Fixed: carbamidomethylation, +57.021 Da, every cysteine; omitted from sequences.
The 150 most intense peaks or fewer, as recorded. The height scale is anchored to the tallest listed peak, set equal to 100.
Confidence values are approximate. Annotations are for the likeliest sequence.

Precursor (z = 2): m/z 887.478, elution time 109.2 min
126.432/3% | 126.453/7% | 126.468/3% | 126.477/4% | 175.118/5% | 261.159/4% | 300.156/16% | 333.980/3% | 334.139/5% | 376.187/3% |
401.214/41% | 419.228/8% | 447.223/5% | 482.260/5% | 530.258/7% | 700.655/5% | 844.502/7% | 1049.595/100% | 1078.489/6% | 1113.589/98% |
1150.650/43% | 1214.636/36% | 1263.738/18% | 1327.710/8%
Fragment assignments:
ion	m/z
y1 +R	175.118
y3 +PE	401.214
y9	1113.589
y10 +T	1214.636
y11 +L	1327.710
b3 +IAD	300.156
b4 +F	447.223
y9-CH4SO	1049.595
a4	419.228
int FL	261.159
int ADF	334.139
int DFL	376.187
Ranking:
#1 IADFLTPM[Oxidation]LELIPER [fairly confident]
Share of listed intensity explained: 75%; Bond coverage: 6 of 14; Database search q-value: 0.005; Neutral mass: 1772.941 Da; Order taken from the database: I1-D3, P7-I12, P13-E14

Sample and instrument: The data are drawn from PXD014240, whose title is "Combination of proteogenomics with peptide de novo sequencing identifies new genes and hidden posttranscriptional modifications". The sample analysed here came from Sordaria macrospora. Experimental condition: strain: R19027 (wild type); genotype: wild type; genome: PRJNA391581; material: mycelium; time: 7 days; medium: BMM liquid medium; method: trypsin digestion, pH 8. Digestion of the proteins employed trypsin.